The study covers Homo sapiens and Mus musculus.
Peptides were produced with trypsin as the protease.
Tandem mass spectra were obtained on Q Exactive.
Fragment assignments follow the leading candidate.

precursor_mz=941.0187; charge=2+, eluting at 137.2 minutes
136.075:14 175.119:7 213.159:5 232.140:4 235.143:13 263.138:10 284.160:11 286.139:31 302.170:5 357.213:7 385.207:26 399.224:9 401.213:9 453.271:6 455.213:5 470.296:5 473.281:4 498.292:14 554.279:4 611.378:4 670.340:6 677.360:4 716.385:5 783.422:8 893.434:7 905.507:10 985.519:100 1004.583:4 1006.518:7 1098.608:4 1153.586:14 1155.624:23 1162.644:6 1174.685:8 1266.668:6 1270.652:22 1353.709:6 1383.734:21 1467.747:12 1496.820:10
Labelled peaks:
ion	m/z
y1	175.119
y2	232.140
y4	473.281
y6	716.385
y9	985.519
y10	1098.608
y11	1155.624
y12	1270.652
y13	1383.734
y14	1496.820
b3	286.139
b4	385.207
b5	498.292
b6	611.378
b8	783.422
a4	357.213
a5	470.296
internal LV	213.159
internal ILDG	399.224
Top hit: GDLVILDGIPTAGWLQGR
Confidence in the match: confident
Theoretical neutral mass: 1880.0156 Da; Precursor mass error: +3.9 ppm; Bond coverage: 11 of 17; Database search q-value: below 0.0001; Neutral mass: 1880.023 Da; Order not shown by the fragments: G1-L3, P10-A12, G13-W14, L15-Q16